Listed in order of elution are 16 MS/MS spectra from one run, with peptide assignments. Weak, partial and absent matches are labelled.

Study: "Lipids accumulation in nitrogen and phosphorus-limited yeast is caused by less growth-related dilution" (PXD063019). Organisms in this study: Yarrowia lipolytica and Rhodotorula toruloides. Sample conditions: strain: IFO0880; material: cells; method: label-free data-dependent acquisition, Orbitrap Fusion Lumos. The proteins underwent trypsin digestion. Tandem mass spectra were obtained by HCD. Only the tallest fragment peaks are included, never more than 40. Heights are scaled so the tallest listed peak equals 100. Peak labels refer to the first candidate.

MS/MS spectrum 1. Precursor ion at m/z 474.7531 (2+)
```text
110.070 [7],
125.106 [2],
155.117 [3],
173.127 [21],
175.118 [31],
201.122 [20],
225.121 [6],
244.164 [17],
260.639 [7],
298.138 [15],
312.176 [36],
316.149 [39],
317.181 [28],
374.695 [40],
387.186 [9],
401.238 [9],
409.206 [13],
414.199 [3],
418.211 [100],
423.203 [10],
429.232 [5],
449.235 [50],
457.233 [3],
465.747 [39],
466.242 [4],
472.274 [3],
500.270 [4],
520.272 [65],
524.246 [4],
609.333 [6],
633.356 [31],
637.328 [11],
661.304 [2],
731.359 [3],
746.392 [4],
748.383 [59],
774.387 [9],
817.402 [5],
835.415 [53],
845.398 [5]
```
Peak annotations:
ion	m/z
y1 +R	175.118
y2 +H	312.176
y3 +H	449.235
y4 +A	520.272
y4++	260.639
y5 +L	633.356
y5++	317.181
y6 +D	748.383
y6++	374.695
y7 +S	835.415
y7++	418.211
b2 +LS	201.122
b3 +D	316.149
b4 +L	429.232
b5 +A	500.270
b6 +H	637.328
b7 +H	774.387
y6-NH3	731.359
y7-H2O	817.402
y7-H2O++	409.206
b3-H2O	298.138
a2	173.127
a4	401.238
a5	472.274
a6	609.333
a7	746.392
precursor-H2O++	465.747
precursor-NH3++	466.242
internal SDLA	387.186
immonium H	110.070
Call: LSDLAHHR
Reliability: 0.99

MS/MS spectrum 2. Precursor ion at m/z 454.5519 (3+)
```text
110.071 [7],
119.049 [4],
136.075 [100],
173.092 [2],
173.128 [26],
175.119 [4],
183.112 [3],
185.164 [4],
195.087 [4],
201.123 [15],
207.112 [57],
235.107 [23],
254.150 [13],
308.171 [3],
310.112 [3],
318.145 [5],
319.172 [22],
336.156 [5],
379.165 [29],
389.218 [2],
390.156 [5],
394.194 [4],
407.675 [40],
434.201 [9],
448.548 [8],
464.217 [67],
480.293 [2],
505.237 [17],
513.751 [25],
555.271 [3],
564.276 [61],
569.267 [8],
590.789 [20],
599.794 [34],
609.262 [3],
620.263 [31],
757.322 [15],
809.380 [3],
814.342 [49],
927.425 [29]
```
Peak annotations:
ion	m/z
y1 +R	175.119
y3 +SG	319.172
y4 +D	434.201
y5 +A	505.237
y6 +D	620.263
y7 +H	757.322
y7++	379.165
y8 +G	814.342
y8++	407.675
y9 +I	927.425
y9++	464.217
y10++ +V	513.751
y11++ +T	564.276
y12++ +A	599.794
b2 +YA	235.107
b3 +T	336.156
y11-H2O++	555.271
y12-H2O++	590.789
b3-H2O	318.145
a2	207.112
precursor-H2O+++	448.548
internal AT	173.092
internal TV-CO	173.128
internal TV-H2O	183.112
internal GH	195.087
internal TV	201.123
internal IGH	308.171
internal GHD	310.112
immonium H	110.071
immonium Y	136.075
Call: YATVIGHDADSGR
Reliability: 0.99

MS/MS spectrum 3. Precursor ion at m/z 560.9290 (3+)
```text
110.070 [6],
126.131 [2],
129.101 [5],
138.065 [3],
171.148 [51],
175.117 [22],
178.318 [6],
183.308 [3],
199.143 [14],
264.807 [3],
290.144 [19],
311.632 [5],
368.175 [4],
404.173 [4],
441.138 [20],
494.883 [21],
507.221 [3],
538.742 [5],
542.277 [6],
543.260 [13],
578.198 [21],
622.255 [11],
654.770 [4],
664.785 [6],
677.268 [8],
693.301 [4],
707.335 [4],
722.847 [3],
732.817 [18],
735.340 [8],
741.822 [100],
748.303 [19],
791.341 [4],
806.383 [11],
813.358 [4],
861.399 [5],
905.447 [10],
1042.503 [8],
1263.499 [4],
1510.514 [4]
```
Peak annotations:
ion	m/z
y1 +R	175.117
y2 +D	290.144
y3 +C[Trioxidation]	441.138
y4 +H	578.198
y5 +V	677.268
y6 +A	748.303
y7 +L	861.399
y11++	664.785
y12++ +G	693.301
y13++ +P	741.822
y13+++	494.883
b2 +VV	199.143
y13-H2O++	732.817
a2	171.148
internal PGHTND	622.255
immonium H	110.070
Call: VVPGHTNDLAVHC[Trioxidation]DR
Reliability: 0.90

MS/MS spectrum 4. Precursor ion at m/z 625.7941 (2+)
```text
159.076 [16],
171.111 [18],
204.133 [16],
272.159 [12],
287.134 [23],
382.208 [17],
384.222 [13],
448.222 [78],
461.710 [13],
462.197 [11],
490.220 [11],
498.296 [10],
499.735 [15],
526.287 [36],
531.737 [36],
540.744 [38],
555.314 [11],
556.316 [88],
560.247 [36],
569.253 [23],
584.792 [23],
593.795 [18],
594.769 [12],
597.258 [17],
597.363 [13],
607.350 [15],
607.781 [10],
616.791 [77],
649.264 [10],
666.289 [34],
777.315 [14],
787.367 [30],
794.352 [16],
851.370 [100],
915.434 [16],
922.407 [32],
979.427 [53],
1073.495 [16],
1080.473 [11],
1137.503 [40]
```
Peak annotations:
ion	m/z
y2 +GK	204.133
y4 +PM[Oxidation]	448.222
y5 +W[Dioxidation]	666.289
y6 +Q	794.352
y7 +G	851.370
y8 +A	922.407
y8++	461.710
y9 +G	979.427
y9++	490.220
y10 +T	1080.473
y10++	540.744
y11 +G	1137.503
y11++	569.253
b2 +IG	171.111
b3 +T	272.159
y4-CH4SO	384.222
y5-NH3	649.264
y6-NH3	777.315
y7-CH4SO	787.367
y9-CH4SO	915.434
y10-H2O++	531.737
y11-CH4SO	1073.495
y11-H2O++	560.247
b5-H2O	382.208
precursor-CH4SO++	593.795
precursor-H2O++	616.791
internal GT	159.076
internal GTGA	287.134
Call: IGTGAGQW[Dioxidation]PM[Oxidation]GK
Reliability: 0.85
Competing matches: other 0.15

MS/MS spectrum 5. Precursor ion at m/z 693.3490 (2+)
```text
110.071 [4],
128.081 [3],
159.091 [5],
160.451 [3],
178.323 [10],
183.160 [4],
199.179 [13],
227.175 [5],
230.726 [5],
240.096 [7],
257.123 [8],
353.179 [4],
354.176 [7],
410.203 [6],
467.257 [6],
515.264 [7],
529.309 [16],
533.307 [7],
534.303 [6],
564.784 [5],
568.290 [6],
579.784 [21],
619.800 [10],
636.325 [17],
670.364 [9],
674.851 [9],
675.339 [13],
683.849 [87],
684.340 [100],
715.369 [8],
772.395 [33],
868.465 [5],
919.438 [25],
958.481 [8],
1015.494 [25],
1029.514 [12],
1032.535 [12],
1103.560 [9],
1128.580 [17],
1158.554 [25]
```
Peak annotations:
ion	m/z
y4	529.309
y6 +GE	715.369
y7 +G	772.395
y8 +W	958.481
y9 +G	1015.494
y10 +L	1128.580
b2 +QQ	257.123
b11++	619.800
b2-NH3	240.096
b3-NH3	353.179
b4-NH3	410.203
precursor-H2O++	683.849
precursor-NH3++	684.340
immonium W	159.091
Call: QQLGWGGEPERK at M+1
Reliability: 0.99

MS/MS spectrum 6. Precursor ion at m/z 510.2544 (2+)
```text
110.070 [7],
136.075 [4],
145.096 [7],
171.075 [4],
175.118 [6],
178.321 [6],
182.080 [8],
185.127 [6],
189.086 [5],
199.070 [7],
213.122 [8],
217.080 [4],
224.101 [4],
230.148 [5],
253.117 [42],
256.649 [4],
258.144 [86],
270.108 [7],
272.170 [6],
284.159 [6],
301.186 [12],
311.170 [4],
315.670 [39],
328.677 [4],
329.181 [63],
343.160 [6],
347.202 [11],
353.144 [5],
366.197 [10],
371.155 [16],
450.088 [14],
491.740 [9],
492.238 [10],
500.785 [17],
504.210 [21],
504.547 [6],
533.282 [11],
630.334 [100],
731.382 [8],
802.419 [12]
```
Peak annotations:
ion	m/z
y1 +R	175.118
y3 +AT	347.202
y4 +W	533.282
y5 +P	630.334
y5++	315.670
y6 +T	731.382
y6++	366.197
y7 +A	802.419
b2 +ES	217.080
y4-H2O++	258.144
b2-H2O	199.070
b3-H2O	270.108
b4-H2O	371.155
a2	189.086
Call: ESATPWATR at M+1
Reliability: 0.99

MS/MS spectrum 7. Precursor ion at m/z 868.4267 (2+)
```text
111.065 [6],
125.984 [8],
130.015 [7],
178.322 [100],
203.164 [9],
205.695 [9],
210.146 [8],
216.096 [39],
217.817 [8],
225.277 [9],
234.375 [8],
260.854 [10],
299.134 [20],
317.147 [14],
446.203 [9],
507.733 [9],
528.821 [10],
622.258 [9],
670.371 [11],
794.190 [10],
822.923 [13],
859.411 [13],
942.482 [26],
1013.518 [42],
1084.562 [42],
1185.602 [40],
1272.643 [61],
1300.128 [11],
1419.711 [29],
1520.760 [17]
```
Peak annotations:
ion	m/z
y9	942.482
y10 +A	1013.518
y11 +A	1084.562
y12 +T	1185.602
y13 +S	1272.643
y14 +F	1419.711
y15 +T	1520.760
b2 +SQ	216.096
b3 +T	317.147
b3-H2O	299.134
b4-H2O	446.203
precursor-H2O++	859.411
Call: SQTFSTAADGQT[Dehydrated]AVEIK
Reliability: 0.20
Competing matches: SQTFSTAADGQTAVE[Dehydrated]IK 0.10; other 0.70

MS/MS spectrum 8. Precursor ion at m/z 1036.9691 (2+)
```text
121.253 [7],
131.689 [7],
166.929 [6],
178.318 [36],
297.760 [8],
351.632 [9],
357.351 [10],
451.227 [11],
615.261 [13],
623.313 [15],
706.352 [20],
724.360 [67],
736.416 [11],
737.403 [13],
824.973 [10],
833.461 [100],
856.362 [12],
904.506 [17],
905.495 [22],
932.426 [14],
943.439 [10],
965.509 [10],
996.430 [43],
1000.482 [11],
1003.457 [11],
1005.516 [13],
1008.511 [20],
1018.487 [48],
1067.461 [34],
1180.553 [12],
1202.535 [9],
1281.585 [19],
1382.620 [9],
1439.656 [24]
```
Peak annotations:
ion	m/z
y10	996.430
y11 +A	1067.461
y12 +L	1180.553
y13 +T	1281.585
y14 +T	1382.620
y15 +G	1439.656
y10-CH4SO	932.426
y11-CH4SO	1003.457
b6-H2O	615.261
Call: DTDTSLGTTLAGGSDM[Oxidation]ASVEK at M+1
Reliability: 0.90

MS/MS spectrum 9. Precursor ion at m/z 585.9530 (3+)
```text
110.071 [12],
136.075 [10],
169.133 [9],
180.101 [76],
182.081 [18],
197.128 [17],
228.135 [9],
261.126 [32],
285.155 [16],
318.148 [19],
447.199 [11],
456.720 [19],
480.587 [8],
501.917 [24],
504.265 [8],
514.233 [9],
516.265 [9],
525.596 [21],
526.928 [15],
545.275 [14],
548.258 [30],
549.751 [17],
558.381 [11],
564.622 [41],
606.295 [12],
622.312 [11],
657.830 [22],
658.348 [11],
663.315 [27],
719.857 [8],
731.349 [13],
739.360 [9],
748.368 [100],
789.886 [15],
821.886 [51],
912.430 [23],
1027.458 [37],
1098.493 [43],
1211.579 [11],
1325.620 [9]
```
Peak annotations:
ion	m/z
y1 +Y	182.081
y4 +HGA	447.199
y9	912.430
y9++	456.720
y10 +D	1027.458
y10++	514.233
y11 +A	1098.493
y11++	549.751
y12 +L	1211.579
y12++	606.295
y13 +N	1325.620
y13++	663.315
y14++ +L	719.857
y15++ +G	748.368
y16++ +M[Oxidation]	821.886
y16+++	548.258
b2 +IM[Oxidation]	261.126
b3 +G	318.148
b5 +LN	545.275
y15-H2O++	739.360
y16-CH4SO++	789.886
b2-CH4SO	197.128
precursor-CH4SO+++	564.622
internal LN	228.135
internal GLN	285.155
immonium H	110.071
immonium Y	136.075
Call: IM[Oxidation]GLNLADGGHLTHGAY
Reliability: 0.99

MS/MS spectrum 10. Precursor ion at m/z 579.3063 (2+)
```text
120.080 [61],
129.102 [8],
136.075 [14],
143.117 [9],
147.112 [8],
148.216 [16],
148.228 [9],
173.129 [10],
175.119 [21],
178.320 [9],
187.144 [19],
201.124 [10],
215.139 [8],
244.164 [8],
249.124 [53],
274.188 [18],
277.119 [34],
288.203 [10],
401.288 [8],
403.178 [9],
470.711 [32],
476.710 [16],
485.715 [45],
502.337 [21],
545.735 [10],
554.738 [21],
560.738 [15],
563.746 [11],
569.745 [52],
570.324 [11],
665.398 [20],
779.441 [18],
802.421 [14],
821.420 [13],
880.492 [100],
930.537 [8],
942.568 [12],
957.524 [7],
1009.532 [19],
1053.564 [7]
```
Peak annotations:
ion	m/z
y1 +R	175.119
y2 +L	288.203
y3 +L	401.288
y4 +T	502.337
y5 +Y	665.398
y6 +N	779.441
y7 +T	880.492
y8 +E	1009.532
b2 +FE	277.119
a2	249.124
internal TL-CO	187.144
internal TL	215.139
immonium F	120.080
immonium Y	136.075
Call: FETNYTLLR at M+1
Reliability: 0.99

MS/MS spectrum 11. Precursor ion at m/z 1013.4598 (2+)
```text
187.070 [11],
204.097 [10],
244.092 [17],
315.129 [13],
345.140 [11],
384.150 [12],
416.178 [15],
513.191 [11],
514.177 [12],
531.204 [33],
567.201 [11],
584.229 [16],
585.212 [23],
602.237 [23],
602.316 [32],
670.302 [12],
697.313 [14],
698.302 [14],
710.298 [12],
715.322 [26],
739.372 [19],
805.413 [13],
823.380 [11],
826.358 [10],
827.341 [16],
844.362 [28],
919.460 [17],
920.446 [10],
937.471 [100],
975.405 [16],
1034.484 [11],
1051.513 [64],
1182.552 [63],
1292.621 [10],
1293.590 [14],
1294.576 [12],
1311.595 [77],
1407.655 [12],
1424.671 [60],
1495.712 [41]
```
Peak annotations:
ion	m/z
y2 +AN	204.097
y6	602.316
y7 +H	739.372
y9 +PT	937.471
y10 +N	1051.513
y11 +M	1182.552
y12 +E	1311.595
y13 +L	1424.671
y14 +A	1495.712
b2 +DA	187.070
b5 +TNE	531.204
b6 +A	602.237
b7 +L	715.322
b8 +E	844.362
b9 +M	975.405
y9-H2O	919.460
y10-NH3	1034.484
y12-H2O	1293.590
y12-NH3	1294.576
y13-NH3	1407.655
b4-H2O	384.150
b5-H2O	513.191
b5-NH3	514.177
b6-H2O	584.229
b6-NH3	585.212
b7-H2O	697.313
b7-NH3	698.302
b8-H2O	826.358
b8-NH3	827.341
internal NE	244.092
internal NEA	315.129
internal TNE	345.140
internal ATNE	416.178
Call: DATNEALEMNPTHPTSLAN
Reliability: 0.99

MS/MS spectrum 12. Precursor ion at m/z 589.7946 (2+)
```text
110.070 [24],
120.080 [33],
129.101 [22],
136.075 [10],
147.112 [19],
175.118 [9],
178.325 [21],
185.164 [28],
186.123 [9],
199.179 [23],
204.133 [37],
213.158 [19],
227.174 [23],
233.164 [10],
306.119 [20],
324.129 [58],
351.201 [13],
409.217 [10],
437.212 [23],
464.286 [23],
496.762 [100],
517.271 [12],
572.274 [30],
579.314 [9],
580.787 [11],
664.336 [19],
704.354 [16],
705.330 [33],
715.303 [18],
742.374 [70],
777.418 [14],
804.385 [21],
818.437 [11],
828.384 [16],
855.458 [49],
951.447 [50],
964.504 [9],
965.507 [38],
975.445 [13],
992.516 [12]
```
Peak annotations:
ion	m/z
y1 +K	147.112
y2 +G	204.133
y3 +F	351.201
y4 +L	464.286
y5 +D	579.314
y6 +Y	742.374
y7 +I	855.458
y8 +H	992.516
y8++	496.762
b3 +GEH	324.129
b4 +I	437.212
b6 +YD	715.303
b7 +L	828.384
b8 +F	975.445
y1-H2O	129.101
y2-H2O	186.123
b3-H2O	306.119
a4	409.217
precursor-H2O++	580.787
immonium H	110.070
immonium F	120.080
immonium Y	136.075
Call: GEHIYDLFGK
Reliability: 0.99

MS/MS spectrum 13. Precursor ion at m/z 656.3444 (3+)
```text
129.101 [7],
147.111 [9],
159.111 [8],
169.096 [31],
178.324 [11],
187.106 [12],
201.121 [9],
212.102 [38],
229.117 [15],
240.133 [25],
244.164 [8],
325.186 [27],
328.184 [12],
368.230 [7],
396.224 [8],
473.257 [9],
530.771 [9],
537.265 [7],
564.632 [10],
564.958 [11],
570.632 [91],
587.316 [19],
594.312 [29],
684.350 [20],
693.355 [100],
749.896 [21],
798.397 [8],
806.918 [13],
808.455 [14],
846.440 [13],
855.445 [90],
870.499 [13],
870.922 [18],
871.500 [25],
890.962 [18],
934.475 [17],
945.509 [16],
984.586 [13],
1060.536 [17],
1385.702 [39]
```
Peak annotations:
ion	m/z
y1 +K	147.111
y3++ +AV	159.111
y7	808.455
y8 +H	945.509
y8++	473.257
y9 +N[Deamidated]	1060.536
y9++	530.771
y10++ +L	587.316
y12 +PD	1385.702
y12++	693.355
y13++ +L	749.896
y14++ +N	806.918
y15++ +P	855.445
y15+++	570.632
y16++ +A	890.962
y16+++	594.312
y17++ +S	934.475
b2 +VS	187.106
y1-H2O	129.101
y12-H2O++	684.350
y14-NH3++	798.397
y15-H2O++	846.440
b2-H2O	169.096
b3-H2O	240.133
internal DL-CO	201.121
internal PN	212.102
internal DL	229.117
internal PNL	325.186
internal APNL	396.224
internal PNLPD	537.265
Call: VSAPNLPDLN[Deamidated]HSQIYAVK
Reliability: 0.99

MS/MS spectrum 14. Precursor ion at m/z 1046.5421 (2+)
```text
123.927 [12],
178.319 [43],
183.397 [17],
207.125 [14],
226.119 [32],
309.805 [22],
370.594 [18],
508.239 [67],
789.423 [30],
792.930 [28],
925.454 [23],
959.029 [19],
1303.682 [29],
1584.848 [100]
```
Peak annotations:
ion	m/z
y4	508.239
y7 +PLA	789.423
b10	925.454
b14	1303.682
b17 +PLA	1584.848
b17++	792.930
internal PQ	226.119
Call: AQSPSSGPGRPPALPLAPQTY
Reliability: 0.60
Competing matches: other 0.40

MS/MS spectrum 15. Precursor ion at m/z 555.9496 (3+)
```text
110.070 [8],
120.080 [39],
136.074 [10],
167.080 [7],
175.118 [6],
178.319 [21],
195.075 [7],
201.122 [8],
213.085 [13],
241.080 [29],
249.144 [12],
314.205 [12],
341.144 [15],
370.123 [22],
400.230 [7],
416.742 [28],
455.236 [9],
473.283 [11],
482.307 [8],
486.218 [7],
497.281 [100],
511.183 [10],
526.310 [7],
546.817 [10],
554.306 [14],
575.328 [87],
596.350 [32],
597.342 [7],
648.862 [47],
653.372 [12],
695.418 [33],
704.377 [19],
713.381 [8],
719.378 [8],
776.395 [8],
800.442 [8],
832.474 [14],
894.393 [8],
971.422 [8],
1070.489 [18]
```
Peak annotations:
ion	m/z
y1 +R	175.118
y3 +PQ	400.230
y4 +P	497.281
y4++	249.144
y5 +V	596.350
y6 +V	695.418
y7 +H	832.474
y7++	416.742
y8++ +L	473.283
y9++ +F	546.817
y10++ +G	575.328
y11++ +F	648.862
y12++ +E[Dehydrated]	704.377
b3 +EEE[Dehydrated]	370.123
b8	971.422
b8++	486.218
b9 +V	1070.489
b2-H2O	241.080
internal GFLH	455.236
immonium H	110.070
immonium F	120.080
Call: EEE[Dehydrated]FGFLHVVPPQR
Reliability: 0.40
Competing matches: EE[Dehydrated]EFGFLHVVPPQR 0.25; E[Dehydrated]EEFGFLHVVPPQR 0.25

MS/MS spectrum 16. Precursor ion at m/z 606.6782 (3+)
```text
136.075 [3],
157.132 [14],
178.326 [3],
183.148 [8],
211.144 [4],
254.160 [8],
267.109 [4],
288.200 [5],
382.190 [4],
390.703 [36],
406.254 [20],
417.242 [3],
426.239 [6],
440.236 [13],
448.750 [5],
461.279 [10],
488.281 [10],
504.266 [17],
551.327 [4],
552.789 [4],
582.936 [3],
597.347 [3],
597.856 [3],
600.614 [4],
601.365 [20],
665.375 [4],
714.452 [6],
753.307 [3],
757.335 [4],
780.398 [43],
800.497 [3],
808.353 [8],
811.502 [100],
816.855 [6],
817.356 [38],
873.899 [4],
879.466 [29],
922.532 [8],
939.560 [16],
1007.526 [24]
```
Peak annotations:
ion	m/z
y2 +LR	288.200
y3 +E	417.242
y4 +A	488.281
y5 +L	601.365
y6 +I	714.452
y7 +P	811.502
y7++	406.254
y8 +Q	939.560
b2 +PR	254.160
b5 +PSI	551.327
b6 +N	665.375
b7 +D	780.398
b7++	390.703
b8 +V	879.466
b8++	440.236
b9 +Q	1007.526
b9++	504.266
b10++ +P	552.789
y8-NH3	922.532
y8-H2O++	461.279
b7-NH3++	382.190
internal PI-CO	183.148
internal PI	211.144
Call: PRPSINDVQPILAELR
Reliability: 0.99